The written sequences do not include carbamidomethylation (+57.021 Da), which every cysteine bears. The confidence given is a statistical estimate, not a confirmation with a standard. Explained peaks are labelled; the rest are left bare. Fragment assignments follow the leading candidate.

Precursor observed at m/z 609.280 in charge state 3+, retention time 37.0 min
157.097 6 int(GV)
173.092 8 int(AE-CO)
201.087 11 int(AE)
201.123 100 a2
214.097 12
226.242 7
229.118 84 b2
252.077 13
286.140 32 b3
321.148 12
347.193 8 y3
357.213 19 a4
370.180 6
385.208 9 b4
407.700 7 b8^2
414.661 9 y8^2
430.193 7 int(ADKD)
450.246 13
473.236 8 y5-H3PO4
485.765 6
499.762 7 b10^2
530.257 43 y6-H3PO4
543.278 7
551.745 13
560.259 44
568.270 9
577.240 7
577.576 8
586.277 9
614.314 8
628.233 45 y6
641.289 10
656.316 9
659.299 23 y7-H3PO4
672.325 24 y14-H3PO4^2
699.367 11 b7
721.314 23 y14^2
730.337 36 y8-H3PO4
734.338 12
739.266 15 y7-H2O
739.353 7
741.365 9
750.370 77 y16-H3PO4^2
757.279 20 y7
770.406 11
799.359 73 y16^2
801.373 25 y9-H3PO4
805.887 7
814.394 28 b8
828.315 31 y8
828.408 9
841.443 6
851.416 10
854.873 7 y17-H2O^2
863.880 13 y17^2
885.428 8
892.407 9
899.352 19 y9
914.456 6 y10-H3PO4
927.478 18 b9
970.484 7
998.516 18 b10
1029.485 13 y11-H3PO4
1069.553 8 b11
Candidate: VEGVADKDIAAEGGS[Phospho]AEK
Probability correct: 99%
Elemental formula: C72H121N20O33P; Calculated mass: 1824.8143 Da; Bonds covered: 11 of 17; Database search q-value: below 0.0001; Residues the ladder does not order: A5-K7, G13-S15, A16-K18

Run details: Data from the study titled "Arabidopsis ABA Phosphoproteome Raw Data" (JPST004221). Source species: Arabidopsis thaliana. Sample conditions: strain: Col-0; genotype: wild type; material: shoot; treatment: abscisic acid (ABA); dose: 50 µM; time: 90 min; extract: phosphopeptide enrichment (HAMMOC). Proteins were digested with trypsin. Recorded with HCD fragmentation (instrument: Q Exactive).